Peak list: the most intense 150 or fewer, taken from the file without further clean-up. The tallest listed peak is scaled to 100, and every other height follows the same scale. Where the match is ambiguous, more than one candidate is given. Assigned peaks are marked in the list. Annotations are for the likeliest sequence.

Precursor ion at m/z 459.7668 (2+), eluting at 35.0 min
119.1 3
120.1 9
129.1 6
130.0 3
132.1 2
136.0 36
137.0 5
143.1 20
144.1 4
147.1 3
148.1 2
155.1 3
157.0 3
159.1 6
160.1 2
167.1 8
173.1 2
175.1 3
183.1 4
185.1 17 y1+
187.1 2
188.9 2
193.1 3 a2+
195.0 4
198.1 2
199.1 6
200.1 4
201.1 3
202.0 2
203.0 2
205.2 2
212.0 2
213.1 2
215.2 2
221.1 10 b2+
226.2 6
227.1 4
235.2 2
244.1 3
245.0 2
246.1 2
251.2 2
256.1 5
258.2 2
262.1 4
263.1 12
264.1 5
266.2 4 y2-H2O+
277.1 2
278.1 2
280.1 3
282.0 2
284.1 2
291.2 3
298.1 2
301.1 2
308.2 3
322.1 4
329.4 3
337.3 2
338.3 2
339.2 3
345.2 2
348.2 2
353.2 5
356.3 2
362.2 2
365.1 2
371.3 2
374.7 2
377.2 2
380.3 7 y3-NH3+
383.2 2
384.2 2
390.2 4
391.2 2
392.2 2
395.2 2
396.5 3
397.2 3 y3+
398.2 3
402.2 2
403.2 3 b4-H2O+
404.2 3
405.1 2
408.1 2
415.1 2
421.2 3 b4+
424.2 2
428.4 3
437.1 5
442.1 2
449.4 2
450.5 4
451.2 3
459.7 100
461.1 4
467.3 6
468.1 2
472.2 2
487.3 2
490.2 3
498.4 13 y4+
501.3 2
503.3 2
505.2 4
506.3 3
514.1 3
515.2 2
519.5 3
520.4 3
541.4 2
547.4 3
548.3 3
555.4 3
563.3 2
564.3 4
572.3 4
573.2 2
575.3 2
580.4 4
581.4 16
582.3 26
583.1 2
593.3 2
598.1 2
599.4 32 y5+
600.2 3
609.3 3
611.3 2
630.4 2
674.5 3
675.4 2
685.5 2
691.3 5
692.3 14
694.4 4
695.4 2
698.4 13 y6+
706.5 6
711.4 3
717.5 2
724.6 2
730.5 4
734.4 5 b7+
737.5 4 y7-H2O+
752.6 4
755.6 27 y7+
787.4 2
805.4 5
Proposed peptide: YGVTTIVR[Label:13C(6)15N(4)]
Reliability: 50%
Lower-ranked matches: YGVTTLVR[Label:13C(6)15N(4)] - 50%
I/L variants: identical fragment masses.
Observed mass: 917.519 Da

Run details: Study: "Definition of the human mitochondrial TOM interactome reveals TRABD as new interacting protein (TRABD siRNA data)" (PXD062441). Organism(s): Homo sapiens. SILAC-labelled HEK293 Flp-In T-REx cells, siRNA knockdown for 72 h, equal lysate amounts mixed, urea lysis, reduction/alkylation, tryptic in-solution digestion; Vanquish Neo UHPLC coupled to Orbitrap Ascend Tribrid. Experimental condition: strain: HEK293 Flp-In T-REx; material: whole cell lysate; medium: SILAC DMEM high glucose with 10% dialyzed FBS; time: 72 h after siRNA transfection; silac mix: TRABD siRNA versus non-targeting siRNA. Protein digestion was performed with trypsin. MS/MS on Orbitrap Ascend, fragmentation by HCD. Fragment m/z values are accurate only to about 0.5.